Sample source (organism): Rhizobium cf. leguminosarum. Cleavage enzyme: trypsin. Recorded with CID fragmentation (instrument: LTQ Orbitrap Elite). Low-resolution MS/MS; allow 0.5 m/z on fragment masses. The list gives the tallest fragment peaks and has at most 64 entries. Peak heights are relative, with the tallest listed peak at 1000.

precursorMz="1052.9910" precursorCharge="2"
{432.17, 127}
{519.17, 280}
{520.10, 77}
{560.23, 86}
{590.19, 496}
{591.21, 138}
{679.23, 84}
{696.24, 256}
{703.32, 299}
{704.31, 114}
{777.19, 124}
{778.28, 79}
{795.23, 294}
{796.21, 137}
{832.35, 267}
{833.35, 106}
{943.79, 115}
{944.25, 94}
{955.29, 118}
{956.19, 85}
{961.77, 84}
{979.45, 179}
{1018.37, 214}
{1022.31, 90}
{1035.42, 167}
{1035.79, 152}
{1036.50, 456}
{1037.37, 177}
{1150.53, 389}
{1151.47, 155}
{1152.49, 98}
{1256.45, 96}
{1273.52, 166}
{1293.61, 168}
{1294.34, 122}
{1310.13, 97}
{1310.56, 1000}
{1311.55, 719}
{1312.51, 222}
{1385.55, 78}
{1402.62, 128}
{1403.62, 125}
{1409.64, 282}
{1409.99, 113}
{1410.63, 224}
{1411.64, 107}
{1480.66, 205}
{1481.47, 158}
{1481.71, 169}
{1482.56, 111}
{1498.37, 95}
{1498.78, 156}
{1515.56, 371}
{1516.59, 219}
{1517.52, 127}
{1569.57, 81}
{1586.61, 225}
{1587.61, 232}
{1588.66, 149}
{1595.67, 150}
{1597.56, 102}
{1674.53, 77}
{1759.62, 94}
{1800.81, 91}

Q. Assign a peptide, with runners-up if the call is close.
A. AFQYDAVC[Carbamidomethyl]NGFEIASGSIR
Estimated confidence: very high

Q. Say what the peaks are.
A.
y4	432.17
y5	519.17
y5 iso1	520.10
y6	590.19
y6 iso1	591.21
b6-17	679.23
b6	696.24
y7	703.32
y7 iso1	704.31
b7	795.23
b7 iso1	796.21
y8	832.35
y8 iso1	833.35
y17^2+	943.79
b8	955.29
b8 iso1	956.19
y9	979.45
y10	1036.50
y10 iso1	1037.37
y11	1150.53
y11 iso1	1151.47
b11-17	1256.45
b11	1273.52
y12	1310.56
y12 iso1	1311.55
b12-17	1385.55
b12	1402.62
b12 iso1	1403.62
y13	1409.64
y14	1480.66
y14 iso1	1481.47
b13	1515.56
b13 iso1	1516.59
b14-17	1569.57
b14	1586.61
b14 iso1	1587.61
y15	1595.67

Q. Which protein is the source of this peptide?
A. Aspartate--tRNA(Asp/Asn) ligase (aspS, B5ZX21, Rhizobium leguminosarum), residues 477 to 495 (shared; other genes: 1).

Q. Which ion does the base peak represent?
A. The ion at m/z 1310.56 is y12, corresponding to the last 12 residues (CNGFEIASGSIR), charge 1+.